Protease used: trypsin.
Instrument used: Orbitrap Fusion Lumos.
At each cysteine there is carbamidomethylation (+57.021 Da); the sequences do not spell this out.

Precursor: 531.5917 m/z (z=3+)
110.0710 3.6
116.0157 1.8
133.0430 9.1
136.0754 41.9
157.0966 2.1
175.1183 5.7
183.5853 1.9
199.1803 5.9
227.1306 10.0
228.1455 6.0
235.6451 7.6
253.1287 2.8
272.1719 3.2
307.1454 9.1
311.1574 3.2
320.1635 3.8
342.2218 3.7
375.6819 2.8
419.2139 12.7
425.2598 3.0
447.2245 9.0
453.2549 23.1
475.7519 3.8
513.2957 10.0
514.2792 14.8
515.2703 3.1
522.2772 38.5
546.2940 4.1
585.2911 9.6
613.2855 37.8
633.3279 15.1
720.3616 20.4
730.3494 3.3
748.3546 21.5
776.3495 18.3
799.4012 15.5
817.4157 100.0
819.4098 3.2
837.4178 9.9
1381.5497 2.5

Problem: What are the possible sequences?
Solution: RAPQCYPSSVNSAR
Chance of being right: 0.99

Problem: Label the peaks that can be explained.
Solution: 175.1183 y1 +R, 447.2245 y4 +NSA, 546.2940 y5 +V, 633.3279 y6 +S, 720.3616 y7 +S, 817.4157 y8 +P, 228.1455 b2 +RA, 453.2549 b4 +PQ, 227.1306 b4^2, 613.2855 b5 +C, 307.1454 b5^2, 776.3495 b6 +Y, 799.4012 y8-18, 425.2598 a4, 585.2911 a5, 748.3546 a6, 133.0430 imm. C(cam), 136.0754 imm. Y

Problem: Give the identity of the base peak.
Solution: The peak at m/z 817.4157 is assigned to y8, which represents the last 8 residues (PSSVNSAR), charge 1+.

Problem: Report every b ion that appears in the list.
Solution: b2, b4, b5 and b6.

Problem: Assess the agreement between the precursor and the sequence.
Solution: The deviation from the calculated m/z of 531.5915 is +0.5 ppm.